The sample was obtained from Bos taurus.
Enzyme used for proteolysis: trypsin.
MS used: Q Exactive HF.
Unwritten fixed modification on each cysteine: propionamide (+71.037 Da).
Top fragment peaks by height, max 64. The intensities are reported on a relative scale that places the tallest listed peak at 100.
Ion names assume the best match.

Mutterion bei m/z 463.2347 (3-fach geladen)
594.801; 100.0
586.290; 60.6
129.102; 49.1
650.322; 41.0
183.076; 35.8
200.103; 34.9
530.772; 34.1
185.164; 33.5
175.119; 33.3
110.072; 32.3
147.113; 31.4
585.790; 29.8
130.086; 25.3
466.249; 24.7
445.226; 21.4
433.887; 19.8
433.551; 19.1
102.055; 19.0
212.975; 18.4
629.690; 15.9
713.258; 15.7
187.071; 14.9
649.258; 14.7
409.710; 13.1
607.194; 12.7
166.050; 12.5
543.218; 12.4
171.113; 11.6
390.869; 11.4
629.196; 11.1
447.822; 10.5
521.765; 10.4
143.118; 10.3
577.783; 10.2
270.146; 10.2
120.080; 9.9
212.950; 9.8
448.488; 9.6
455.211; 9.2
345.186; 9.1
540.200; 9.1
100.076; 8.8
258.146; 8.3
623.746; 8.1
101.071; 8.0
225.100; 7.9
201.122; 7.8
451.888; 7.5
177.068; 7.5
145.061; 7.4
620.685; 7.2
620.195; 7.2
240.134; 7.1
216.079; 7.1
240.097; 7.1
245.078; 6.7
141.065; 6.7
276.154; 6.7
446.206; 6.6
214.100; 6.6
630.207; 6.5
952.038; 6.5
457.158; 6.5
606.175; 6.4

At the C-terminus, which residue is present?
R, that is, arginine.

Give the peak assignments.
{"175.119": "y1", "345.186": "y5 2+", "409.710": "y6 2+", "466.249": "y7 2+", "530.772": "y8 2+", "594.801": "y9 2+", "200.103": "b2", "521.765": "y8-H2O 2+", "585.790": "y9-H2O 2+", "586.290": "y9-NH3 2+", "650.322": "y10-NH3 2+", "183.076": "b2-NH3", "101.071": "Q immonium", "102.055": "E immonium"}

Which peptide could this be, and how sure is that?
AQQELEEQTRR
ID confidence: 99%